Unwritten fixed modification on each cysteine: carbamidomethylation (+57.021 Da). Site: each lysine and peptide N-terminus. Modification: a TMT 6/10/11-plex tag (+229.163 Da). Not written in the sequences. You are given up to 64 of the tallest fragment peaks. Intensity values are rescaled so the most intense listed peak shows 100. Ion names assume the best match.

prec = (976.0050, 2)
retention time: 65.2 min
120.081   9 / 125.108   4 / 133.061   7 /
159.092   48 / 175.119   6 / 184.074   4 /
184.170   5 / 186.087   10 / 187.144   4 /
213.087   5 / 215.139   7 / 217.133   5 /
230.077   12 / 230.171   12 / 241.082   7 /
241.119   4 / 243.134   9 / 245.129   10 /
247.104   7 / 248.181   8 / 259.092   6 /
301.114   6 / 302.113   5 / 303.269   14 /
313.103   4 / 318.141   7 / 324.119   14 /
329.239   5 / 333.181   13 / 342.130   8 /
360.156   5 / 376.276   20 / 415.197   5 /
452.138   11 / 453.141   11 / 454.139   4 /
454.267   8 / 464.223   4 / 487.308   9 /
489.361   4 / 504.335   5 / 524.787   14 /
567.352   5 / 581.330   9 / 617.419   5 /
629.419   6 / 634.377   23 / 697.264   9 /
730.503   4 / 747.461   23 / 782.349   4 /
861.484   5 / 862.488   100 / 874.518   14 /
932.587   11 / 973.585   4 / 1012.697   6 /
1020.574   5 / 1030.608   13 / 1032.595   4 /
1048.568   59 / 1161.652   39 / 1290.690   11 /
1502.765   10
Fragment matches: imm(F) 120.081; y_1 133.061; imm(W) 159.092; int. AN 186.087; int. TI-CO 187.144; int. TI 215.139; y_2-NH3 230.077; tag ion 230.171; int. EE-H2O 241.082; int. IE 243.134; y_2 247.104; int. EE 259.092; y_3-NH3 301.114; int. DW 302.113; y_3 318.141; b_1 329.239; int. IDW 415.197; b_3 487.308; b_4 634.377; b_5 747.461; b_6 862.488; a_7 1020.574; b_7 1048.568; b_8 1161.652; b_9 1290.690; b_11-H2O 1502.765
Putative peptide: VSAFIDWIEETIANN
Confidence in the match: 0.99
Molecular formula: C86[13C]4H136N19[15N]O28; Calculated monoisotopic mass: 1949.9937 Da; Error: +0.9 ppm; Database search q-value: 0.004; Stretches of unproven order: S2-A3, E10-I12

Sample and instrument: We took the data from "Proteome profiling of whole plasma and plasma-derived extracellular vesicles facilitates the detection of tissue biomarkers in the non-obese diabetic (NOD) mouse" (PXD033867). The sample was obtained from Mus musculus. Plasma depleted of albumin, transferrin and IgG, TMT 10-plex labelled, peptides fractionated by HiRIEF (IPG 3-10), then LC-MS/MS on Q Exactive HF. Conditions of this sample: strain: NOD; fraction: HiRIEF fraction 01. The digest was prepared with trypsin. Run on Q Exactive HF, fragmented with HCD.